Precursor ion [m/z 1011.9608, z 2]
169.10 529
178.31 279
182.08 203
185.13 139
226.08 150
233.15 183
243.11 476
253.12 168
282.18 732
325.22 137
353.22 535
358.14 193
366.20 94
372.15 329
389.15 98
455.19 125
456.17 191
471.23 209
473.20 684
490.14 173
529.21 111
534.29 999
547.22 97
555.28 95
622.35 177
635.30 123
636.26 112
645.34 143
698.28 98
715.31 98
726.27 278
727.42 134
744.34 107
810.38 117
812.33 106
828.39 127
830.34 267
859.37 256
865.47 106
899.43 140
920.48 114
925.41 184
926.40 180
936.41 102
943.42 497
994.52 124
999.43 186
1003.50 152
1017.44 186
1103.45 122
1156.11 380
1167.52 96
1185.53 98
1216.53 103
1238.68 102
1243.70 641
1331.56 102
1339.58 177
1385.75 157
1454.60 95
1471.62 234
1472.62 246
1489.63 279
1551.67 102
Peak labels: [(182.08, "y1 +Y"), (253.12, "y2 +A"), (366.20, "y3 +L"), (534.29, "y5 +PA"), (920.48, "y9"), (243.11, "b2 +NQ"), (372.15, "b3 +E"), (473.20, "b4 +T"), (830.34, "b7 +PME"), (943.42, "b8 +I"), (1103.45, "b9 +C[+57.0215]"), (1216.53, "b10 +L"), (1331.56, "b11 +N[+0.9840]"), (1489.63, "b13 +GT"), (226.08, "b2-NH3"), (455.19, "b4-H2O"), (456.17, "b4-NH3"), (812.33, "b7-H2O"), (925.41, "b8-H2O"), (926.40, "b8-NH3"), (1471.62, "b13-H2O"), (169.10, "internal-PA"), (185.13, "internal-AL"), (282.18, "internal-PAL"), (353.22, "internal-PALA"), (358.14, "internal-PME"), (389.15, "internal-C[+57.0215]LN[+0.9840]"), (471.23, "internal-PMEI"), (744.34, "internal-PMEIC[+57.0215]L"), (1472.62, "b13-H2O+i")]
Call: NQETPMEIC[+57.0215]LN[+0.9840]GTPALAY 99%
Mods: carbamidomethylation on C9 and deamidation on N11
Molecular formula: C86H135N21O31S2
Calculated monoisotopic mass: 2021.9074 Da
Error: -0.2 ppm
Explained intensity: 60%
Cleavages seen: 12 of 17
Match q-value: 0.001
From protein: 5'-3' exonuclease PLD3 (PLD3, Q8IV08)
Residues: 274-291
Organism: Homo sapiens
Neutral mass: 2021.907 Da
Order not shown by the fragments: N1-Q2, P5-E7, G12-T13, P14-A15

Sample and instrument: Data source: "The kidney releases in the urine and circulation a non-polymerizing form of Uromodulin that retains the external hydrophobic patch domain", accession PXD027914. The origin of the sample is Homo sapiens. Recorded for this sample: method: Orbitrap Fusion Lumos, chymotrypsin digest, EThcD. Digestion: chymotrypsin. Spectra were acquired by HCD fragmentation.